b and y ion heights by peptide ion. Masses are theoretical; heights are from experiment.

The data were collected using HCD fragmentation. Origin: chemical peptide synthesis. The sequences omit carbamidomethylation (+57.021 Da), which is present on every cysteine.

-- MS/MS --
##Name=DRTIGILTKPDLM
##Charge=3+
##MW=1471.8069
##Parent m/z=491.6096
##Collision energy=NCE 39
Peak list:
* 150.058, Intensität 540 y_1
* 263.142, Intensität 109 y_2
* 272.135, Intensität 68 b_2
* 373.183, Intensität 112 b_3
* 378.169, Intensität 18 y_3
* 475.222, Intensität 467 y_4
* 486.267, Intensität 64 b_4
* 499.803, Intensität 7 b_9++
* 543.289, Intensität 999 b_5
* 548.330, Intensität 12 b_10++
* 603.317, Intensität 122 y_5
* 605.843, Intensität 37 b_11++
* 656.373, Intensität 540 b_6
* 704.365, Intensität 157 y_6
* 769.457, Intensität 123 b_7
* 817.449, Intensität 56 y_7
* 870.504, Intensität 90 b_8
* 998.599, Intensität 39 b_9

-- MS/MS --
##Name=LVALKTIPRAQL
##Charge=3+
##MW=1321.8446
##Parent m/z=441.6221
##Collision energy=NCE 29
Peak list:
* 132.102, Intensität 53 y_1
* 213.160, Intensität 256 b_2
* 284.197, Intensität 102 b_3
* 292.679, Intensität 46 y_5++
* 397.281, Intensität 23 b_4
* 463.793, Intensität 315 y_8++
* 487.299, Intensität 31 y_4
* 520.335, Intensität 61 y_9++
* 525.376, Intensität 18 b_5
* 555.853, Intensität 441 y_10++
* 584.352, Intensität 999 y_5
* 596.382, Intensität 115 b_11++
* 605.388, Intensität 364 y_11++
* 626.424, Intensität 108 b_6
* 697.436, Intensität 221 y_6
* 798.483, Intensität 639 y_7
* 926.578, Intensität 172 y_8
* 1039.662, Intensität 16 y_9

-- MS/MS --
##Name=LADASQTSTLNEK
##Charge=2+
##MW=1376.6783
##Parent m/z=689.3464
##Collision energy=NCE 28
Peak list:
* 147.113, Intensität 110 y_1
* 185.128, Intensität 488 b_2
* 276.155, Intensität 154 y_2
* 300.155, Intensität 698 b_3
* 371.193, Intensität 432 b_4
* 390.198, Intensität 415 y_3
* 458.225, Intensität 217 b_5
* 503.282, Intensität 158 y_4
* 504.254, Intensität 65 y_9++
* 586.283, Intensität 239 b_6
* 597.286, Intensität 274 y_11++
* 604.330, Intensität 242 y_5
* 632.804, Intensität 209 y_12++
* 687.331, Intensität 171 b_7
* 691.362, Intensität 612 y_6
* 792.410, Intensität 900 y_7
* 920.468, Intensität 561 y_8
* 1007.500, Intensität 999 y_9
* 1078.537, Intensität 335 y_10
* 1193.564, Intensität 670 y_11
* 1264.602, Intensität 127 y_12